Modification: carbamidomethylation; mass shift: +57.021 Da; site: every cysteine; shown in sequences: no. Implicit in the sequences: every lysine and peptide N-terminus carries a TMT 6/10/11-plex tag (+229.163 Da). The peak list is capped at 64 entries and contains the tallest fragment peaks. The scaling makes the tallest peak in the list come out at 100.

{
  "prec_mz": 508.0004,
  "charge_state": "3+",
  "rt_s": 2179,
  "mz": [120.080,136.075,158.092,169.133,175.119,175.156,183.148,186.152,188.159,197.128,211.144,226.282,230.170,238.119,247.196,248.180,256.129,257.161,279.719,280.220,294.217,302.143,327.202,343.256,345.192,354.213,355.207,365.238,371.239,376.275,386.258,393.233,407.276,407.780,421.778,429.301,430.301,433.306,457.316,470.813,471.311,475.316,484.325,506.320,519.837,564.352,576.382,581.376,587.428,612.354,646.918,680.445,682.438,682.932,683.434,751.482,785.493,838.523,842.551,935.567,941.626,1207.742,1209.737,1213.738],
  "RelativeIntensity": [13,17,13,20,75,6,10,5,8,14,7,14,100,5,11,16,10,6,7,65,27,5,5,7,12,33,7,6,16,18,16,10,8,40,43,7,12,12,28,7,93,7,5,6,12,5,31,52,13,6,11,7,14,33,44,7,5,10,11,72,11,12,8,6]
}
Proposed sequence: KPSAVPLPVR (prob. 0.99)
Modifications: only the fixed ones
Formula: C65[13C]8H126N16[15N]2O16
Explained intensity: 59%
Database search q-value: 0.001
Protein's organism: Homo sapiens
Neutral mass: 1520.979 Da
Order not fixed by the main ion series: P8-V9
Peak labels:
y1-17: 158.092
int VP-28: 169.133
y1: 175.119
int PL-28: 183.148
int VP: 197.128
int PL: 211.144
intact tag: 230.170
int PSA-18: 238.119
int PSA: 256.129
y2-17: 257.161
b1^2: 294.217
y3-17: 354.213
y3: 371.239
b3^2: 386.258
b4^2: 421.778
b5^2: 471.311
y4: 484.325
b6^2: 519.837
y5-17: 564.352
b7^2: 576.382
y5: 581.376
b1: 587.428
y6: 680.445
y7: 751.482
y8: 838.523
b4: 842.551
y9: 935.567
b5: 941.626

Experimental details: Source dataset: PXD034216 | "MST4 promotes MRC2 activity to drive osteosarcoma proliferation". Sample: Homo sapiens. Recorded for this sample: strain: SaOS-2; material: osteosarcoma cells; tmt mix: MST4 overexpression and empty vector control, three replicates each. The peptides come from proteins digested with trypsin. MS instrument: Orbitrap Fusion | fragmentation: HCD.